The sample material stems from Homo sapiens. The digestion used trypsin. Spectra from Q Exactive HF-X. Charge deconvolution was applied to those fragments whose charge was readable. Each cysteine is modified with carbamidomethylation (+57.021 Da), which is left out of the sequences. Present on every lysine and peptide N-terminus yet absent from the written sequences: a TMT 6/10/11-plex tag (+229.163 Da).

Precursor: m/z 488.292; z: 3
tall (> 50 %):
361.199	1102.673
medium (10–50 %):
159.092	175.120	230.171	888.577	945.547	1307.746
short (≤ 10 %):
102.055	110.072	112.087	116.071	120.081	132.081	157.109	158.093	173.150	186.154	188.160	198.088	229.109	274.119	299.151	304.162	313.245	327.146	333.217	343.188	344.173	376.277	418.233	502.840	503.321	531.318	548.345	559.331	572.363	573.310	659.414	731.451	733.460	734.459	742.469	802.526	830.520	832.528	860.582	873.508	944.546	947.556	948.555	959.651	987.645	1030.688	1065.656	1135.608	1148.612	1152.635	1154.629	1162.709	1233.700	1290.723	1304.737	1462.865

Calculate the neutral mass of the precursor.
1461.854 Da [(m/z − 1.00728) × 3].

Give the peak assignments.
112.087 [immonium R-NH3] | 157.109 [y1-H2O] | 158.093 [y1-NH3] | 159.092 [immonium W] | 175.120 [y1] | 230.171 [intact tag] | 333.217 [a1] | 343.188 [y2-H2O] | 344.173 [y2-NH3] | 361.199 [y2] | 418.233 [b2] | 503.321 [a3] | 531.318 [b3] | 572.363 [int(KVD)] | 860.582 [a4] | 888.577 [b4] | 959.651 [a5] | 987.645 [b5] | 1102.673 [b6] | 1462.865 [prec]

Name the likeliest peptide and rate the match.
MGLKVDWR, confident

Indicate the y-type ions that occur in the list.
y1 and y2.